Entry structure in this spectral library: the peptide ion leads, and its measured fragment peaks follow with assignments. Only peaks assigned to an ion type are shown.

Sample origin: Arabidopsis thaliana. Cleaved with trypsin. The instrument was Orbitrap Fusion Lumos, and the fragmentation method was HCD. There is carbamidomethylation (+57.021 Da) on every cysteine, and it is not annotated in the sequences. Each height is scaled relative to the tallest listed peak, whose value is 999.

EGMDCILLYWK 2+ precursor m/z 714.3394
129.102 , 999 "y1-H2O"
130.087 , 257 "y1-NH3"
133.043 , 178 "C(cam) immonium"
136.076 , 470 "Y immonium"
147.113 , 589 "y1"
159.092 , 440 "W immonium"
169.061 , 135 "b2-H2O"
187.071 , 279 "b2"
300.102 , 382 "b3-H2O"
316.166 , 114 "y2-NH3"
333.193 , 772 "y2"
389.150 , 112 "int DCI"
415.130 , 313 "b4-H2O"
496.257 , 710 "y3"
502.237 , 146 "int DCIL"
575.160 , 234 "b5-H2O"
609.340 , 468 "y4"
688.248 , 139 "b6-H2O"
722.426 , 580 "y5"
835.507 , 251 "y6"
995.538 , 271 "y7"
1110.566 , 397 "y8"
Chance of being right: 0.99

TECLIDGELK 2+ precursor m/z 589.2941
129.102 , 277 "y1-H2O"
130.086 , 136 "y1-NH3"
133.043 , 511 "C(cam) immonium"
147.112 , 250 "y1"
203.102 , 999 "a2"
213.087 , 76 "b2-H2O"
231.097 , 569 "b2"
260.196 , 342 "y2"
302.098 , 88 "int DGE"
391.129 , 288 "b3"
415.184 , 174 "int IDGE"
446.261 , 379 "y4"
561.289 , 531 "y5"
580.285 , 374 "precursor-H2O++"
674.375 , 733 "y6"
787.458 , 444 "y7"
947.490 , 817 "y8"
Chance of being right: 0.99

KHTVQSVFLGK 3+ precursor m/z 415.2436
120.080 , 277 "F immonium"
129.102 , 999 "y1-H2O"
130.086 , 168 "y1-NH3"
147.112 , 344 "y1"
159.113 , 52 "y3++"
186.123 , 90 "y2-H2O"
187.108 , 58 "y2-NH3"
204.134 , 422 "y2"
249.132 , 60 "b2-NH3"
266.158 , 102 "b2"
289.157 , 48 "b5-NH3++"
317.218 , 215 "y3"
334.178 , 79 "int SVF"
341.183 , 126 "b6++"
367.209 , 52 "b3"
380.721 , 51 "y7-H2O++"
464.287 , 356 "y4"
563.356 , 59 "y5"
650.391 , 67 "y6"
663.357 , 44 "b6-H2O"
681.369 , 56 "b6"
761.413 , 65 "y7-NH3"
Chance of being right: 0.99